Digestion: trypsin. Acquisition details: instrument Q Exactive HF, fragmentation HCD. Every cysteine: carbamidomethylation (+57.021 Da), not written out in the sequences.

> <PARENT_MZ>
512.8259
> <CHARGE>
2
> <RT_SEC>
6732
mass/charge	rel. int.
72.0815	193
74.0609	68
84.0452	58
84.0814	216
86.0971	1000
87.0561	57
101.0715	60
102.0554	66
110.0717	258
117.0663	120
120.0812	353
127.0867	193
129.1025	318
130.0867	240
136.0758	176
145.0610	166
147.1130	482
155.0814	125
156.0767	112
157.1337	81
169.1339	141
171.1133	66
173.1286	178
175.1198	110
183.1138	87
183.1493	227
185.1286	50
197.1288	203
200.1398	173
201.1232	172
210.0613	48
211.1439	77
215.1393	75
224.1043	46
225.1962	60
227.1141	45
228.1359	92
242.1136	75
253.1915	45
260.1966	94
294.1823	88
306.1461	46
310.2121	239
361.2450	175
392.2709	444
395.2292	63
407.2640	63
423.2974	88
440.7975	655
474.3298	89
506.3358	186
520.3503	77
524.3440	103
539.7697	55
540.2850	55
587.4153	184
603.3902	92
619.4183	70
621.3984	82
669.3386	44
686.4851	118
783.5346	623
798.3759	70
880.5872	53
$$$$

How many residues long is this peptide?
The peptide is 10 residues long.

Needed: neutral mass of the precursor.
1023.637 Da, i.e. (m/z − 1.00728) × 2.

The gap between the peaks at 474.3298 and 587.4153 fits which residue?
The gap is 113.0855, which matches leucine or isoleucine (L/I), residue mass 113.0841.

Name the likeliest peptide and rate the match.
SGPPVLLTIK
ID confidence: 0.99

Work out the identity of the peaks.
72.0815: immonium V; 74.0609: immonium T; 84.0814: immonium K-17; 86.0971: immonium L/I; 117.0663: a(2); 127.0867: int GP-28; 129.1025: y(1)-18; 130.0867: y(1)-17; 145.0610: b(2); 147.1130: y(1); 155.0814: int GP; 169.1339: int PV-28; 197.1288: int PV; 215.1393: int LT; 224.1043: b(3)-18; 242.1136: b(3); 260.1966: y(2); 294.1823: int PPV; 310.2121: int PVL; 361.2450: y(3); 392.2709: y(7)(2+); 407.2640: int PPVL; 423.2974: int PVLL; 440.7975: y(8)(2+); 474.3298: y(4); 520.3503: int PPVLL; 524.3440: int PVLLT; 587.4153: y(5); 621.3984: int PPVLLT; 686.4851: y(6); 783.5346: y(7); 880.5872: y(8)

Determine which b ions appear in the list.
b2 and b3.

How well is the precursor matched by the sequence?
Since the calculated m/z is 512.8237, the error works out to +4.3 ppm.

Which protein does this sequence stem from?
Protein F37C4.5 (CELE_ZK1055.6, H2KZM0, Caenorhabditis elegans), residues 472 to 481.

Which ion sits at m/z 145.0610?
That peak, m/z 145.0610, is b(2): the first 2 residues (SG), charge 1+.